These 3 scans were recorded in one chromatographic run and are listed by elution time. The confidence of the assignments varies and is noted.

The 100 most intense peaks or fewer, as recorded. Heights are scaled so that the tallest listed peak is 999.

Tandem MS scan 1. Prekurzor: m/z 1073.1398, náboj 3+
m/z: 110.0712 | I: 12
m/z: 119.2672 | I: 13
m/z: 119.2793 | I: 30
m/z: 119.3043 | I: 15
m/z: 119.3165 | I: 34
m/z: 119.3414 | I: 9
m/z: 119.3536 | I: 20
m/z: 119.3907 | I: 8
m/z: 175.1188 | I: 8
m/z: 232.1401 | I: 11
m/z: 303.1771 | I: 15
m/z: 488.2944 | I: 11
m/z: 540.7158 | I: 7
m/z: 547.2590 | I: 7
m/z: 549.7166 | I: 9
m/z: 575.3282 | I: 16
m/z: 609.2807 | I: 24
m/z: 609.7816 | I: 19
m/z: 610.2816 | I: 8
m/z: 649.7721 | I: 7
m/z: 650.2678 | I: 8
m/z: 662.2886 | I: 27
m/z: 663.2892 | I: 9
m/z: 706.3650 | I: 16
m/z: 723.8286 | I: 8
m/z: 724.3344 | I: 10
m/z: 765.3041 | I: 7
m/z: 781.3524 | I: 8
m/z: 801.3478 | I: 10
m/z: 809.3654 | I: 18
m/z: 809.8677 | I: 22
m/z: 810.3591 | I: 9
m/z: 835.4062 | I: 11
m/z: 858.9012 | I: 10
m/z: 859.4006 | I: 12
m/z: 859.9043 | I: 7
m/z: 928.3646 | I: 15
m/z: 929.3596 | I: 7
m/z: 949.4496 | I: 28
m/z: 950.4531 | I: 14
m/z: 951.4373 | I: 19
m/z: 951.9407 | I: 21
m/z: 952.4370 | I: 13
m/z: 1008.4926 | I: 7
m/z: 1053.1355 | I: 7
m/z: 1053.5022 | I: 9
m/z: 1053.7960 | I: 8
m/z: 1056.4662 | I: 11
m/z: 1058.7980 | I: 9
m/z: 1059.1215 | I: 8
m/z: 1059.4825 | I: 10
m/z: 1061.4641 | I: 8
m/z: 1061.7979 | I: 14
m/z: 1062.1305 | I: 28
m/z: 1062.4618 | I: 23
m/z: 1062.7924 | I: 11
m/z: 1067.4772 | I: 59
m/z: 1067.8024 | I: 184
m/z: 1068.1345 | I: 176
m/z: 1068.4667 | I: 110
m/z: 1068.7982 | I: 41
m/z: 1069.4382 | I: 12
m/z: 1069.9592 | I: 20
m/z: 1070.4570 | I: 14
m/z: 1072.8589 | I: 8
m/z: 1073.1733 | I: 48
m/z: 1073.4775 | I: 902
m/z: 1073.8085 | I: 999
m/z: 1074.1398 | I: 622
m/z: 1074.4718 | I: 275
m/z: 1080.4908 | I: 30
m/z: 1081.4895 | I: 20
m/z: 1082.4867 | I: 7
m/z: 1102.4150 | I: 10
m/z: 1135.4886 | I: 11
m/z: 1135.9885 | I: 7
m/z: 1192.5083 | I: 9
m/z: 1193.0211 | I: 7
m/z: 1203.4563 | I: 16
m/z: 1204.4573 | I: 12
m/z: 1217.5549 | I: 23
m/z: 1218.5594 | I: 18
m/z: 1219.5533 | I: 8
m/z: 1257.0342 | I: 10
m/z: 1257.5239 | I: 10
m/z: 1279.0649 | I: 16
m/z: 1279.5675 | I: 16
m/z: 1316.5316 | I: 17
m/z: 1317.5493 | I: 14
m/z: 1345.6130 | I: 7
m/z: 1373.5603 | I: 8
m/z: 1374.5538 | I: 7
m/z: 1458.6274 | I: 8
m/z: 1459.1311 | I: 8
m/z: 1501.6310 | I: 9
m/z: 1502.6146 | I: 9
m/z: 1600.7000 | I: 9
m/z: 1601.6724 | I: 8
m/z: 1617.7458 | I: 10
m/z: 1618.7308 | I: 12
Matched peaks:
175.1188 → y1
232.1401 → y2
303.1771 → y3
488.2944 → y5
575.3282 → y6
706.3650 → y7
835.4062 → y8
949.4496 → y9
1080.4908 → y10
1217.5549 → y11
609.2807 → y11^2
1345.6130 → y12
723.8286 → y13^2
809.3654 → y15^2
858.9012 → y16^2
951.4373 → y18^2
547.2590 → b4
662.2886 → b5
765.3041 → b6
928.3646 → b7
1102.4150 → b8
1203.4563 → b9
1316.5316 → b10
1373.5603 → b11
1501.6310 → b12
1600.7000 → b13
649.7721 → b10-H2O^2
650.2678 → b10-NH3^2
1067.4772 → parent-NH3^3
110.0712 → imm(H)
609.7816 → y11^2 isotope
610.2816 → y11^2 2nd isotope
663.2892 → b5 isotope
724.3344 → y13^2 isotope
809.8677 → y15^2 isotope
859.4006 → y16^2 isotope
859.9043 → y16^2 2nd isotope
929.3596 → b7 isotope
950.4531 → y9 isotope
951.9407 → y18^2 isotope
952.4370 → y18^2 2nd isotope
1067.8024 → parent-NH3^3 isotope
1068.1345 → parent-NH3^3 2nd isotope
1068.4667 → parent-NH3^3 3rd isotope
1081.4895 → y10 isotope
1082.4867 → y10 2nd isotope
1204.4573 → b9 isotope
1218.5594 → y11 isotope
1219.5533 → y11 2nd isotope
1374.5538 → b11 isotope
Proposed peptides:
1. RFNEDCYC(pam)TIGQVGNTQHMNEMSGKAGR 0.90
Modifications: propionamide on C8 | Calculated mass: 3216.3958 Da | Precursor error: +0.6 ppm | Protein's organism: Akkermansia muciniphila | Order not shown by the fragments: R1-E4, G14-N15, G24-K25

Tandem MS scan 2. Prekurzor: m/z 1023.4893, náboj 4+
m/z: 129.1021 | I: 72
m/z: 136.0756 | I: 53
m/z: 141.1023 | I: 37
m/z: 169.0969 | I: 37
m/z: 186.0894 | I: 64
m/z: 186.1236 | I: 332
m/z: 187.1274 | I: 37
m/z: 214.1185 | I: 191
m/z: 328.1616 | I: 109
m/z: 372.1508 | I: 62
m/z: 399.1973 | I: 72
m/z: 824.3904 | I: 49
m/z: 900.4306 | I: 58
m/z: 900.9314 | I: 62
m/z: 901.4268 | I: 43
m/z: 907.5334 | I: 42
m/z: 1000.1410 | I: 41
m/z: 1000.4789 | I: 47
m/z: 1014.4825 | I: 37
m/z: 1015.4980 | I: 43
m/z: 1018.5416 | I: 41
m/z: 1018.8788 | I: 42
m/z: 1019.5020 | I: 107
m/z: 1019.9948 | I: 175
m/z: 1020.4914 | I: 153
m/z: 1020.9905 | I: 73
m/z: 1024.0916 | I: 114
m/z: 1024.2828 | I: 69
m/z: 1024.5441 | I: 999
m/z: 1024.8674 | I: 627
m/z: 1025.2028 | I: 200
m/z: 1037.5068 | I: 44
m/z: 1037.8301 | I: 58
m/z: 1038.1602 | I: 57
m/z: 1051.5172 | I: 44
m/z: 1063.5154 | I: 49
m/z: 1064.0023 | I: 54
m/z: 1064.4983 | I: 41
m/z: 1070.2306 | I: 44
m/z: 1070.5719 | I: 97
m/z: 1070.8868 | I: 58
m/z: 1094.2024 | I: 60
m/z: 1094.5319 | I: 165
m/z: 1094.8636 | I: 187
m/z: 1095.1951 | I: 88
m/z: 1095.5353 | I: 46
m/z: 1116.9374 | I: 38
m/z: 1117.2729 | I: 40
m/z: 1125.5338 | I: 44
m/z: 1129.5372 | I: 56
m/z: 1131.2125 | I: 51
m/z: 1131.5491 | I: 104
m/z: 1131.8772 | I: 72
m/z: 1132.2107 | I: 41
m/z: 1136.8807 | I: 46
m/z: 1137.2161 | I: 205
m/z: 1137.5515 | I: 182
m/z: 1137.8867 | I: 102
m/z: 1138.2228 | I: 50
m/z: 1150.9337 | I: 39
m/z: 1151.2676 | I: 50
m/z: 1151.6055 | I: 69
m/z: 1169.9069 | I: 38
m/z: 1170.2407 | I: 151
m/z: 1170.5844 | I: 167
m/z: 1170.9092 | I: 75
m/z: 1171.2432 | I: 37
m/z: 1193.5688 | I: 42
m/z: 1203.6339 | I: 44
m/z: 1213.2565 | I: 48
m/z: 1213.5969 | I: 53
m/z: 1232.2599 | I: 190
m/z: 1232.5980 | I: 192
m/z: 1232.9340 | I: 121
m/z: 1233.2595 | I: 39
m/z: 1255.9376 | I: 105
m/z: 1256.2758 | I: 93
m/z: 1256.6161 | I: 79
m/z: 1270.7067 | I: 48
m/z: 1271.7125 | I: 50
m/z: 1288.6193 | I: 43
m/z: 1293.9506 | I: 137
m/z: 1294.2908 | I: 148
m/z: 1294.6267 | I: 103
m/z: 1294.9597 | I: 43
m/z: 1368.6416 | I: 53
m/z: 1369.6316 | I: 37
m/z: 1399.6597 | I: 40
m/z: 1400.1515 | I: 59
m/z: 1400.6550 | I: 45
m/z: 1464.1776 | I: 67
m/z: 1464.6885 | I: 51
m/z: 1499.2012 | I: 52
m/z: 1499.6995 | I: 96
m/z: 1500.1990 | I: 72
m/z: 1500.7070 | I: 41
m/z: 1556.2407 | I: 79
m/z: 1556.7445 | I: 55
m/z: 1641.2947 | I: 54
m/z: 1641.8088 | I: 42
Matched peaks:
824.3904 → y7
1051.5172 → y9
1368.6416 → y12
1019.5020 → y18^2
214.1185 → b2
328.1616 → b3
399.1973 → b4
186.1236 → a2
372.1508 → internal NAGE
136.0756 → imm(Y)
187.1274 → a2 isotope
1019.9948 → y18^2 isotope
1020.4914 → y18^2 2nd isotope
1020.9905 → y18^2 3rd isotope
Proposed peptides:
1. NVNAGEVQGLLAQCYFKMSPPAFEKGMENLTSC(pam)VTSR 0.35
2. another sequence or form 0.65

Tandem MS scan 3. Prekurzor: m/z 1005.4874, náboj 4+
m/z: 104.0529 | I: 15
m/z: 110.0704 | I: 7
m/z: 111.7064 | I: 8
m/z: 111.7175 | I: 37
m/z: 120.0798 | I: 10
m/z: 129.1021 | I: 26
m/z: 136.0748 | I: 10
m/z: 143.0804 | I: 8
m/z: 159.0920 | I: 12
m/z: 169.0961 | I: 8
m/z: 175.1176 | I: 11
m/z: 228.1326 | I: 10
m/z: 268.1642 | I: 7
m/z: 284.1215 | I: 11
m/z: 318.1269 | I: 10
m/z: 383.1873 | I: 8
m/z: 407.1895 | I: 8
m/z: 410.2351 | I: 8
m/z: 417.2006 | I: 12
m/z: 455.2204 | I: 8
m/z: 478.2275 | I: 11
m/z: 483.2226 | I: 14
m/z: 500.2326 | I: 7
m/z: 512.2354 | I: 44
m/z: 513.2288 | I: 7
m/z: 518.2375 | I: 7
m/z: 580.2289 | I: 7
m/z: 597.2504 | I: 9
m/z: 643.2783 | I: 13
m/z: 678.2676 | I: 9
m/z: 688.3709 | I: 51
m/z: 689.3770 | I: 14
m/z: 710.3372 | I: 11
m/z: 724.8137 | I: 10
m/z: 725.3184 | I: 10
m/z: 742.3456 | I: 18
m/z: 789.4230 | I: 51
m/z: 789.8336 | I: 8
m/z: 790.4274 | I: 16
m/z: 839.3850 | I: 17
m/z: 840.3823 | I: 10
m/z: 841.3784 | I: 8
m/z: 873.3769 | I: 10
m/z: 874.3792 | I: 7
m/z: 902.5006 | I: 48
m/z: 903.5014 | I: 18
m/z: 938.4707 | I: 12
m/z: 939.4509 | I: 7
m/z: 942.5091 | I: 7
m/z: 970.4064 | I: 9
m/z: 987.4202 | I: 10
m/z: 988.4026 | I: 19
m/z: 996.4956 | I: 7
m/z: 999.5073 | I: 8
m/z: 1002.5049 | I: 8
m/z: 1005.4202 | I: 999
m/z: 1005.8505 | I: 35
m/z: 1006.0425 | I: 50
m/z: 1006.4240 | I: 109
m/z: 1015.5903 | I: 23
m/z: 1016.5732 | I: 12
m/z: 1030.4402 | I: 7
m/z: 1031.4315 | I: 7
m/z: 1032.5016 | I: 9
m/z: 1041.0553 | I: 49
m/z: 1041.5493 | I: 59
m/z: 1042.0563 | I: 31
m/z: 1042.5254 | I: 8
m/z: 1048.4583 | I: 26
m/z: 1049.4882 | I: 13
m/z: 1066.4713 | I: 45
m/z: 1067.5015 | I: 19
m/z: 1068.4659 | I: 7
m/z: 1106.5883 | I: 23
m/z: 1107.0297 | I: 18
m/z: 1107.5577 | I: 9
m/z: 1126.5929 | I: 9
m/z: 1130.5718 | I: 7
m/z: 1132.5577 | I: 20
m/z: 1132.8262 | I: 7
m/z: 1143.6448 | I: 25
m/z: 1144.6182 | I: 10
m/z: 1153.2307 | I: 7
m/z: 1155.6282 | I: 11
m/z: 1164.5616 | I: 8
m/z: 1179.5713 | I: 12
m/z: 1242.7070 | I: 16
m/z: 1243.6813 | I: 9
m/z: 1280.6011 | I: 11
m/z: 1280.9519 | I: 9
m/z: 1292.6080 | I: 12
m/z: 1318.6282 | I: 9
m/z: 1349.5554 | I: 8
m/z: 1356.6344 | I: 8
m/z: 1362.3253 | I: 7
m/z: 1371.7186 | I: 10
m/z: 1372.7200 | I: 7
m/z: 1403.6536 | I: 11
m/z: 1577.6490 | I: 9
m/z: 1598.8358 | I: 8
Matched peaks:
407.1895 → y3
478.2275 → y4
688.3709 → y6
789.4230 → y7
902.5006 → y8
1015.5903 → y9
1143.6448 → y10
1242.7070 → y11
1041.0553 → y19^2
1106.5883 → y20^2
318.1269 → b3
417.2006 → b4
518.2375 → b5
678.2676 → b7
1066.4713 → b10
1349.5554 → b13
1577.6490 → b15
129.1021 → y1-H2O
500.2326 → b5-H2O
1048.4583 → b10-H2O
284.1215 → internal PEG
483.2226 → internal PGDNV
512.2354 → internal PEGVE
643.2783 → internal PEGVEM
104.0529 → imm(M)
689.3770 → y6 isotope
790.4274 → y7 isotope
903.5014 → y8 isotope
1041.5493 → y19^2 isotope
1042.0563 → y19^2 2nd isotope
Proposed peptides:
1. TTDVTGCC(pam)TLPEGVEMVMPGDNVNLEVQLITPIAMEK 0.35
2. another sequence or form 0.65

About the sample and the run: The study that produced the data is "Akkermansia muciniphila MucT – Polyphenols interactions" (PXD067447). This sample is of Akkermansia muciniphila ATCC BAA-835 origin. Experimental condition: strain: MucT (ATCC BAA-835); material: cells; medium: basal medium; treatment: vehicle control; time: 21 h. The enzyme used for digestion was trypsin. The peptide ions were fragmented by HCD; the mass spectrometer was Orbitrap Exploris 480.